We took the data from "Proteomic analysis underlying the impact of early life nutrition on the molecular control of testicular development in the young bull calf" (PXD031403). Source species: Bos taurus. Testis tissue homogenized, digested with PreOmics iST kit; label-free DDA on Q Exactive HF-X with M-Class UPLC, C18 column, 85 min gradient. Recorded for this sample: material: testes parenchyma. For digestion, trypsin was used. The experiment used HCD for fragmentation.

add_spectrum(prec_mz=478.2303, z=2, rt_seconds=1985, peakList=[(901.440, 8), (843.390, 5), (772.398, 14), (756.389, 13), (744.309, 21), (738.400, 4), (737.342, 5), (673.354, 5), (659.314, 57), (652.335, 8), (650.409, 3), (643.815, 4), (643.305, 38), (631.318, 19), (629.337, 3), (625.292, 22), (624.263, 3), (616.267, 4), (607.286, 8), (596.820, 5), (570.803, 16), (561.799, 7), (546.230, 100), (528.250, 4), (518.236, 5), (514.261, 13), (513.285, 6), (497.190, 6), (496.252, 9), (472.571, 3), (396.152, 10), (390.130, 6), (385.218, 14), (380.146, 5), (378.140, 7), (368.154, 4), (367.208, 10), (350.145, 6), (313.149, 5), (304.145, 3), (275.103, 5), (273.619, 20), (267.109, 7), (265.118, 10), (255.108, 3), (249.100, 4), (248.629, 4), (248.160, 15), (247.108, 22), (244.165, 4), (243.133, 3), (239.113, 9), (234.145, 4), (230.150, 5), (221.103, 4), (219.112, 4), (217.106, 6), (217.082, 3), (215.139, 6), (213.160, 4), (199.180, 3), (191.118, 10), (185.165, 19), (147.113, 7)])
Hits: {"AFLNTDM(+15.99)K": "90%"}
Mods: oxidation on M7
Matched intensity: 6%
Cleavages seen: 3 of 7
Annotated peaks: y1 +K at 147.113, y5 at 624.263, y6 +L at 737.342, b2 +AF at 219.112, y2-CH4SO at 230.150, y6-CH4SO at 673.354, a2 at 191.118
Looks chimeric with: EYDRLLEEHTK/3 at m/z 478.24, with y2 at 248.160, y3 at 385.218, y4 at 514.261, y5 at 643.305, y6 at 756.389